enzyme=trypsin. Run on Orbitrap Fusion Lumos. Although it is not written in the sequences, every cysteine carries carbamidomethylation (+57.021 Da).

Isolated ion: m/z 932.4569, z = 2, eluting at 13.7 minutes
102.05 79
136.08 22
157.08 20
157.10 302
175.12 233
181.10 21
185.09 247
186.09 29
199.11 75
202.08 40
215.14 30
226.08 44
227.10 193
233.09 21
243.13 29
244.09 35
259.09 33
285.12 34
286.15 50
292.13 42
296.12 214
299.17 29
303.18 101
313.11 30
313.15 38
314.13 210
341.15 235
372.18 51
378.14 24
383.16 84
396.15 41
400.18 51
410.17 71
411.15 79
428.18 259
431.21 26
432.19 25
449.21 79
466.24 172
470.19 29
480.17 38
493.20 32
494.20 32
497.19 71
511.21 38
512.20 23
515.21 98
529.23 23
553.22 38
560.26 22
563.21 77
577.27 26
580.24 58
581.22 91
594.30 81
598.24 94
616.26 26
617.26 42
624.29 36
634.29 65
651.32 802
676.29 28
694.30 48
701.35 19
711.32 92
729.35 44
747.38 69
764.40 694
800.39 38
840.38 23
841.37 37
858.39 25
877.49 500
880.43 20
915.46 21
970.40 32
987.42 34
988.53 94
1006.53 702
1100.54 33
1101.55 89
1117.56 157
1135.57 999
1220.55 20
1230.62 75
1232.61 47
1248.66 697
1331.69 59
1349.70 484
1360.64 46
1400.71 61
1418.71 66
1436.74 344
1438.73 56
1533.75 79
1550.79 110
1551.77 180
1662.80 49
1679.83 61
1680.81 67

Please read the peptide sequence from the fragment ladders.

The neutral mass is 1862.899 Da for the 2+ precursor at m/z 932.4569.

For the y series, read from the C-terminus and start from water plus a proton (19.018):
y1 175.12: +156.10 = R
y2 303.18: +128.06 = Q
y3 466.24: +163.06 = Y
y4 594.30: +128.06 = Q
y5 651.32: +57.02 = G
y6 764.40: +113.08 = L/I
y7 877.49: +113.09 = L/I
y8 1006.53: +129.04 = E
y9 1135.57: +129.04 = E
y10 1248.66: +113.09 = L/I
y11 1349.70: +101.04 = T
y12 1436.74: +87.04 = S
y14 1679.83: +243.09 = possibly D + Q, or E + N, or G + W (order not shown)
Intact peptide (MH+) less the final y ion: 184.08 = possibly P + S (order not shown)

The b ions, taken from the N-terminus, build up from a proton (1.007):
b2 185.09: +184.08 = possibly P + S (order not shown)
b3 314.13: +129.04 = E
b4 428.18: +114.05 = N
b5 515.21: +87.03 = S
b6 616.26: +101.05 = T
b8 858.39: +242.13 = possibly E + L/I, or K + N (order not shown)
b9 987.42: +129.03 = E

These steps get as far as {184.08}ENSTLEELLGQYQR, leaving the gaps open. I and L are not distinguished.

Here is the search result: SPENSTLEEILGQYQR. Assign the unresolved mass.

184.08 = SP (calculated 184.085)
Its calculated mass is 1862.901 Da, and the precursor gives 1862.899.

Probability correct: 0.99
Ions assigned: 175.12 y1, 303.18 y2, 466.24 y3, 594.30 y4, 651.32 y5, 764.40 y6, 877.49 y7, 1006.53 y8, 1135.57 y9, 1248.66 y10, 1349.70 y11, 1436.74 y12, 1679.83 y14, 185.09 b2, 314.13 b3, 428.18 b4, 515.21 b5, 616.26 b6, 858.39 b8, 987.42 b9, 286.15 y2-NH3, 449.21 y3-NH3, 577.27 y4-NH3, 634.29 y5-NH3, 747.38 y6-NH3, 988.53 y8-H2O, 1117.56 y9-H2O, 1331.69 y11-H2O, 1533.75 y13-NH3, 1662.80 y14-NH3, 880.43 y15-NH3++, 296.12 b3-H2O, 410.17 b4-H2O, 411.15 b4-NH3, 598.24 b6-H2O, 711.32 b7-H2O, 840.38 b8-H2O, 970.40 b9-NH3, 157.10 a2, 400.18 a4, 186.09 internal-GQ, 199.11 internal-PE-CO, 202.08 internal-NS, 215.14 internal-TL, 226.08 internal-EN-H2O, 227.10 internal-PE, 243.13 internal-LE, 244.09 internal-EN, 259.09 internal-EE, 292.13 internal-QY, 299.17 internal-LGQ, 341.15 internal-PEN, 372.18 internal-LEE, 431.21 internal-STLE, 529.23 internal-PENST, 102.05 immonium E, 136.08 immonium Y